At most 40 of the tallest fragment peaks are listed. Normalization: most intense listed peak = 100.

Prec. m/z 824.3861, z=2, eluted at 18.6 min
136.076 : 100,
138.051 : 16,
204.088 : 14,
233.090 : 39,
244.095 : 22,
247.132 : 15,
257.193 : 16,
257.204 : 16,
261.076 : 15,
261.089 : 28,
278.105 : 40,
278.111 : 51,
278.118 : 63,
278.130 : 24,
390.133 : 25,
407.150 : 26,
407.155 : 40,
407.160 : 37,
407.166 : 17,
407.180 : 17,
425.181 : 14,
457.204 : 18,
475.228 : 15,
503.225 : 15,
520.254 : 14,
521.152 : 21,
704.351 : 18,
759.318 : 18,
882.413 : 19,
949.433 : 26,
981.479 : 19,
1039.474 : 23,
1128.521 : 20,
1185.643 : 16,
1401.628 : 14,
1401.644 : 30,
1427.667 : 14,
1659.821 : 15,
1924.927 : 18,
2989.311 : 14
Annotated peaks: 247.132 [y2 +VE]; 704.351 [y6]; 1128.521 [y9 +YNF]; 278.111 [b2 +YN]; 407.155 [b3 +E]; 1401.628 [b11]; 261.089 [b2-NH3]; 390.133 [b3-NH3]; 425.181 [YNF internal]; 136.076 [Y immonium]
Rank 1: YNEIYNFKAEEVE
How sure: 0.90
PTMs: none; Calculated mass: 1646.7464 Da; Precursor mass error: +6.8 ppm; Cleavages seen: 5 of 12; Protein match: Transmembrane protein 87A (TMEM87A, Q8NBN3); Measured neutral mass: 1646.758 Da; Residues whose order the peaks leave open: Y1-N2, Y5-F7, K8-E11, V12-E13

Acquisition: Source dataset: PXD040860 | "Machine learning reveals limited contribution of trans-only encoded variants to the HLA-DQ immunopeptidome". The biological material was derived from Homo sapiens. Recorded for this sample: run type: fraction series; strain: IHW09004; material: HLA-homozygous B lymphoblastoid cells; medium: RPMI with 15% fetal bovine serum and sodium pyruvate; extract: HLA-DQ-bound peptides (SPVL3 antibody affinity eluate); fraction: RP-HPLC fraction 21. Protease: none. Analysis was carried out on TripleTOF 5600.